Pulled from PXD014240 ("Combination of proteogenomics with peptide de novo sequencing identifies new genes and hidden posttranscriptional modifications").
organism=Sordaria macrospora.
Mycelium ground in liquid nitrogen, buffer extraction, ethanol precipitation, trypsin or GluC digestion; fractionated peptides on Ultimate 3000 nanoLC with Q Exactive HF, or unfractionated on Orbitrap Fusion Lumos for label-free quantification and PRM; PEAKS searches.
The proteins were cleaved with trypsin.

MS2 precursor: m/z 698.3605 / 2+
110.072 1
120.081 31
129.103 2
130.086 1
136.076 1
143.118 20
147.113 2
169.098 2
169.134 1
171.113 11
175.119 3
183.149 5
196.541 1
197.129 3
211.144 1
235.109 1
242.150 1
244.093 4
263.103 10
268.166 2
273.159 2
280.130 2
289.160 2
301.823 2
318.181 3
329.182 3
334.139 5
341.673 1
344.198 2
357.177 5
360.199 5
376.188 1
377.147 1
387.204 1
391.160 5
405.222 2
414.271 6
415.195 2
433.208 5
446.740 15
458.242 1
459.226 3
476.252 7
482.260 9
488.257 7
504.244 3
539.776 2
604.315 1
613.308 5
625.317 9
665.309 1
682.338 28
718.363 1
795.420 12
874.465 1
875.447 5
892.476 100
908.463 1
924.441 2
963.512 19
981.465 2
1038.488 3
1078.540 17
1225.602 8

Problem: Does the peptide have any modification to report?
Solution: No, there is none to report.

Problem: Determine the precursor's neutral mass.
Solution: A neutral mass of 1394.706 Da follows from (m/z − 1.00728) × 2.

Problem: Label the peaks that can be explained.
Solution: immonium H (110.072), immonium F (120.081), a2 (143.118), internal AP (169.098), b2 (171.113), y1 (175.119), internal PI-CO (183.149), internal PI (211.144), internal FD-CO (235.109), internal FD (263.103), internal PIG (268.166), y2 (289.160), b3 (318.181), internal FDA (334.139), y6++ (341.673), y3 (360.199), internal IFD (376.188), internal PIGH (405.222), b4-H2O (415.195), b4 (433.208), y8++ (446.740), a5 (476.252), y9++ (482.260), y4 (488.257), b5 (504.244), y10++ (539.776), y11++ (613.308), y5 (625.317), y6-NH3 (665.309), y6 (682.338), y7 (795.420), y8-NH3 (875.447), y8 (892.476), b9 (908.463), y9 (963.512), y10 (1078.540), y11 (1225.602)

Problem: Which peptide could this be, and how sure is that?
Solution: GIFDAPIGHQANR 0.99

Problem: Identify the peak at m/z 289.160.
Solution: The peak at m/z 289.160 belongs to y2, i.e. the last 2 residues (NR), charge 1+.

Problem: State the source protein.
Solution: Uncharacterized protein (SMACR_01233, A0A8S8ZNB2), residues 294 to 306.